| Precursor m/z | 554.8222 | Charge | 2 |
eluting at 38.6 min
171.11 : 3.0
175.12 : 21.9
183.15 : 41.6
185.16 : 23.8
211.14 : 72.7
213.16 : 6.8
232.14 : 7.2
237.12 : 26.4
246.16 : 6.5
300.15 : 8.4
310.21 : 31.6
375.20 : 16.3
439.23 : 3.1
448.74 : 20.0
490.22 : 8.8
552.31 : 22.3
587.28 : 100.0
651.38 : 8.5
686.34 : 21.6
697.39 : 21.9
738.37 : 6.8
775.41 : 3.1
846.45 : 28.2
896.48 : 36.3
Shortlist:
1. IVPIVPDEAR, probability 99%
Modified residues: none
Chemical formula: C50H85N13O15
Mass error: +0.9 ppm
Explained intensity: 75%
Backbone bonds with an ion: 8 of 9
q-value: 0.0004
Order not fixed by the main ion series: I1-V2
Assigned peaks:
171.11 : 3.0 [n/a]
175.12 : 21.9 [y1]
183.15 : 41.6 [int(PI-CO)]
185.16 : 23.8 [a2]
211.14 : 72.7 [int(PI)]
213.16 : 6.8 [b2]
232.14 : 7.2 [n/a]
237.12 : 26.4 [n/a]
246.16 : 6.5 [y2]
300.15 : 8.4 [n/a]
310.21 : 31.6 [b3]
375.20 : 16.3 [y3]
439.23 : 3.1 [n/a]
448.74 : 20.0 [y8 2+]
490.22 : 8.8 [y4]
552.31 : 22.3 [n/a]
587.28 : 100.0 [y5]
651.38 : 8.5 [n/a]
686.34 : 21.6 [y6]
697.39 : 21.9 [n/a]
738.37 : 6.8 [n/a]
775.41 : 3.1 [n/a]
846.45 : 28.2 [n/a]
896.48 : 36.3 [y8]

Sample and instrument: The enzyme used for digestion was trypsin. The mass spectrometer used for acquisition was Q Exactive HF.